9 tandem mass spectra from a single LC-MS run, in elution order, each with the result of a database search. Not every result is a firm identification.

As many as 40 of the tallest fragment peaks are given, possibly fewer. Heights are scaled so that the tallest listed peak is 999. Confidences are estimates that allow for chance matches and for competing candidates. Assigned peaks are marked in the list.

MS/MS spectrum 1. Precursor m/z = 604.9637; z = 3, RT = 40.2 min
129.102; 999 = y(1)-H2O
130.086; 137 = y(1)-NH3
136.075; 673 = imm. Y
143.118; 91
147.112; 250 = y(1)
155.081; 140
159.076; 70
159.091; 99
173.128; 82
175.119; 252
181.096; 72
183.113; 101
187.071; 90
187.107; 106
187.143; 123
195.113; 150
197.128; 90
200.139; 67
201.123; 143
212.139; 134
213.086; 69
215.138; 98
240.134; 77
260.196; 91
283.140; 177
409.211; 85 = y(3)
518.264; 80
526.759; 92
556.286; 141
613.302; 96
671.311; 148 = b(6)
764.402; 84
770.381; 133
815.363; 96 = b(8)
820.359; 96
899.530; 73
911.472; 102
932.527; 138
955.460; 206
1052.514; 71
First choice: KMGAPE[+57.0215]SGLAEYLFDK
Probability correct: 0.10
Alternative assignments: [+57.0215]-KMGAPESGLAEYLFDK (confidence 0.10); KM[+57.0215]GAPESGLAEYLFDK (confidence 0.10)

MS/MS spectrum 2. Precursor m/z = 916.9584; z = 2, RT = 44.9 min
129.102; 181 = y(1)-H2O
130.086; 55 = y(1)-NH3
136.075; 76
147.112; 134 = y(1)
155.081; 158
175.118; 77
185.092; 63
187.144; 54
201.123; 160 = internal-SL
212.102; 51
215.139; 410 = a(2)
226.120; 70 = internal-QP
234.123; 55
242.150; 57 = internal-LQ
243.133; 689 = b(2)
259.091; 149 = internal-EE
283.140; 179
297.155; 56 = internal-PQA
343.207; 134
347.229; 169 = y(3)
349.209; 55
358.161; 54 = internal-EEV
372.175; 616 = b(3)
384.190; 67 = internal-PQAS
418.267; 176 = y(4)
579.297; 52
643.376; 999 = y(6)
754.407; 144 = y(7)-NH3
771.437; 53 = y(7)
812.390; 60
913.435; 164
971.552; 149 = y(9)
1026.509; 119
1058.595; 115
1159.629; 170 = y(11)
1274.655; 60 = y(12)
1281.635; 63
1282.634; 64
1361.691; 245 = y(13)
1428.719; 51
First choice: IEEVSDTSSLQPQASLK picked at isotope +1
Probability correct: 0.80
Alternative assignments: none close

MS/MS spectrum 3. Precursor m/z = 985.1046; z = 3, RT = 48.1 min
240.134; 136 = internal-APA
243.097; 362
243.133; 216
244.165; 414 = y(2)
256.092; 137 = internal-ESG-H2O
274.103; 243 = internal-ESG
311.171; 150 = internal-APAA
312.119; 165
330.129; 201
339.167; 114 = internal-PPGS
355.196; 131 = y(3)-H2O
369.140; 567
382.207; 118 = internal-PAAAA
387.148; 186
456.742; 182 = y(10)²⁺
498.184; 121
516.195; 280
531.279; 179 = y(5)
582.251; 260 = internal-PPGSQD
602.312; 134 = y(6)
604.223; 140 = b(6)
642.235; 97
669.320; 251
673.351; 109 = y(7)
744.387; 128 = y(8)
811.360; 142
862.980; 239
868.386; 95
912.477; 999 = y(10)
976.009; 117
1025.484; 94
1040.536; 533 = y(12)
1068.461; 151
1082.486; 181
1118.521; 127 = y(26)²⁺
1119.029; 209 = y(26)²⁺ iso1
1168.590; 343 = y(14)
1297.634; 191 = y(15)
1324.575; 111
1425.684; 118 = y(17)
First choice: [+43.0058]-AESGESGGPPGSQDSAAGAEGAGAPAAAASAEPK
Probability correct: 0.25
Alternative assignments: none close

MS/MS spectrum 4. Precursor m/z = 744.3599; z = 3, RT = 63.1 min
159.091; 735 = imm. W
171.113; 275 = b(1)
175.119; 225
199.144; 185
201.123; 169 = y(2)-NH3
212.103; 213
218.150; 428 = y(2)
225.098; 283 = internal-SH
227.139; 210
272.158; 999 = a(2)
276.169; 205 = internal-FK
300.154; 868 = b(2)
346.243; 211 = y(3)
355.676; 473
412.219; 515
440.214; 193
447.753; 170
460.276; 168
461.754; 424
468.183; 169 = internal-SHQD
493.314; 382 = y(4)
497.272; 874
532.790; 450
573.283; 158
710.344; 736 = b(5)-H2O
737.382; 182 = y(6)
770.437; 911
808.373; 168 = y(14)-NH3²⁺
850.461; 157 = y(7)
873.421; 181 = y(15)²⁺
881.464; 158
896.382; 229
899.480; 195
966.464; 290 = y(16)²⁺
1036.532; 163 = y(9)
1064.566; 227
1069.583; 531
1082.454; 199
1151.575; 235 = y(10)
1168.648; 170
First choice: [+57.0215]-IEWLESHQDADIEDFKAK
Probability correct: 0.85
Alternative assignments: none close
Share of listed intensity explained: 50%
Bonds covered: 10 of 17

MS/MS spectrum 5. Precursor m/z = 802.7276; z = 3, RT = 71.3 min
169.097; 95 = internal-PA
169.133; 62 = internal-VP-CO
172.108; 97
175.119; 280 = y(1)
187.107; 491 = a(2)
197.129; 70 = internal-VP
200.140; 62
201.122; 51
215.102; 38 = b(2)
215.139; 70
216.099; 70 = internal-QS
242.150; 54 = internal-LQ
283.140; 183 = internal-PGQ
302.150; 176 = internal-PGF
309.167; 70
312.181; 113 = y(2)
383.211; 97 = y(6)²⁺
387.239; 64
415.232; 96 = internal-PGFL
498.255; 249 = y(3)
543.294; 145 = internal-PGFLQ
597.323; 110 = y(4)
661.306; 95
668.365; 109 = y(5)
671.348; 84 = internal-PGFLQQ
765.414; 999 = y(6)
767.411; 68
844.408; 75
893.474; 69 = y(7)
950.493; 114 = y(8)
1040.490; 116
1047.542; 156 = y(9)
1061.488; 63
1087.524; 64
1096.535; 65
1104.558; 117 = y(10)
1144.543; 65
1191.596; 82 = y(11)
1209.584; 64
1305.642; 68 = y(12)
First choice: DVPGFLQQSQNSGPGQPAVWHR picked at isotope +1
Probability correct: 0.40
Alternative assignments: DVPGFLQ[+0.9840]QSQNSGPGQPAVWHR (confidence 0.15); DVPGFLQQ[+0.9840]SQNSGPGQPAVWHR (confidence 0.15); DVPGFLQQSQ[+0.9840]NSGPGQPAVWHR (confidence 0.10)

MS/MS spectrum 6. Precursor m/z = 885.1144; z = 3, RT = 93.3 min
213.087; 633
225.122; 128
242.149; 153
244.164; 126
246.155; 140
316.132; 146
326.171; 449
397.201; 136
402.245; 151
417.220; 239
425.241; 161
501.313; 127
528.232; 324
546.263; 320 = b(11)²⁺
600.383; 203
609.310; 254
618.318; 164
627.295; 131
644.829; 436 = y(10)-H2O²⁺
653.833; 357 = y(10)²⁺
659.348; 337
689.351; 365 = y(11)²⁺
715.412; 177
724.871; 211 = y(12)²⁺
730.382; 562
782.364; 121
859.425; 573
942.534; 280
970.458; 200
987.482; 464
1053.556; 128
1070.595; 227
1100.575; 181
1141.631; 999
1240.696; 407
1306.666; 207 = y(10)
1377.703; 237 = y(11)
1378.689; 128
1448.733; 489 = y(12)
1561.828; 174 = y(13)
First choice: GAGHMVPTDKPLAAFTM[+15.9949]FSRFLNK picked at isotope +1
Probability correct: 0.35
Alternative assignments: none close

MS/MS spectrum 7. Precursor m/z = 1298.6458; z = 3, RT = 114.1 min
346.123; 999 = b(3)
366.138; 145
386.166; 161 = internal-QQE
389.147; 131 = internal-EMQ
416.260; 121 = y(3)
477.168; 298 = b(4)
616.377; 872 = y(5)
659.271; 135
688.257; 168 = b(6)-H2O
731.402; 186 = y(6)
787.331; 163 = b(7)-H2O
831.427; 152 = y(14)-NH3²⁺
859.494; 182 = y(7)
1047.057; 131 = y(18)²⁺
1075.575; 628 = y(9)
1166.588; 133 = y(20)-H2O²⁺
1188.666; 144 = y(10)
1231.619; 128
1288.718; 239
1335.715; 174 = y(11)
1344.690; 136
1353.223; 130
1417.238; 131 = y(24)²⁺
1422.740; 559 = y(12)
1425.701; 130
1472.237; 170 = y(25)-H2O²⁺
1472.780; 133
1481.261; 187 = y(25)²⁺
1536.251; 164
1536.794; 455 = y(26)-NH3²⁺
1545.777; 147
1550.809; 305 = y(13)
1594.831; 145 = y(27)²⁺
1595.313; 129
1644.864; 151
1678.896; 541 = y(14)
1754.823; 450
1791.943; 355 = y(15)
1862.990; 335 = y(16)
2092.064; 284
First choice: SEEMQTVQQEQLLQETQ[+0.9840]ALQQSFLSEKDSLLQR
Probability correct: 0.40
Alternative assignments: SEEMQTVQQEQLLQETQALQQSFLSEKDSLLQR picked at isotope +1 (confidence 0.20); SEEMQTVQQEQLLQ[+0.9840]ETQALQQSFLSEKDSLLQR (confidence 0.15); SEEMQTVQQEQ[+0.9840]LLQETQALQQSFLSEKDSLLQR (confidence 0.15)

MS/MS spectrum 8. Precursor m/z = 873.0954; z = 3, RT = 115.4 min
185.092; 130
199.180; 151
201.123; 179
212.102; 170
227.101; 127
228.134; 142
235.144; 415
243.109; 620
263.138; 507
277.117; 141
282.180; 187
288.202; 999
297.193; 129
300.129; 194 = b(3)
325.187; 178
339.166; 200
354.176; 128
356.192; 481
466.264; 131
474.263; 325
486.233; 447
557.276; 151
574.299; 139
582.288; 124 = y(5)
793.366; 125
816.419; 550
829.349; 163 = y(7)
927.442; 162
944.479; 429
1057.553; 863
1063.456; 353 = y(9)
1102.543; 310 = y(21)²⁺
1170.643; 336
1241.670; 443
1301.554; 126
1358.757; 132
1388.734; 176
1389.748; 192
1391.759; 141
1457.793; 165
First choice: NGQIDVPGGILFGATISFSC[+57.0215]NTGYK picked at isotope +1
Probability correct: 0.60
Alternative assignments: none close

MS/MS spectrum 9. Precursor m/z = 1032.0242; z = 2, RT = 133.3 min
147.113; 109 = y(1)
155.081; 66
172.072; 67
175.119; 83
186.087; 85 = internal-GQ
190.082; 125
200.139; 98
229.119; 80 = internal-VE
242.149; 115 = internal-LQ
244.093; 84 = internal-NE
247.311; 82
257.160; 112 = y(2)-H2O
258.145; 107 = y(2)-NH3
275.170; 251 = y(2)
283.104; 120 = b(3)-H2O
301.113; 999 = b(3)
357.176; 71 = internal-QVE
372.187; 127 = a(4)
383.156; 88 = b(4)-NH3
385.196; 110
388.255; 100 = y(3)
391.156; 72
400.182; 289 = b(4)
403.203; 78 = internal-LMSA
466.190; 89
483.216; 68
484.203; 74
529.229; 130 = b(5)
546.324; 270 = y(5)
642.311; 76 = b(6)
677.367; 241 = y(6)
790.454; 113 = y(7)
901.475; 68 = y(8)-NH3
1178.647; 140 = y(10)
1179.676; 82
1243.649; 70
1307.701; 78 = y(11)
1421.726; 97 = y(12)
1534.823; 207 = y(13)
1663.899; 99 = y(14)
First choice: N[+0.9840]GQVELNEFLQLMSAIQK
Probability correct: 0.75
Alternative assignments: NGQ[+0.9840]VELNEFLQLMSAIQK (confidence 0.25)

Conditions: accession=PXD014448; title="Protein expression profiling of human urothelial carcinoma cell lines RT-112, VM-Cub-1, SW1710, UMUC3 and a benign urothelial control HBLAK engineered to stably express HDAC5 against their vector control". The sample was prepared from Homo sapiens. The digesting enzyme was trypsin. MS2 spectra: HCD, acquired on Q Exactive.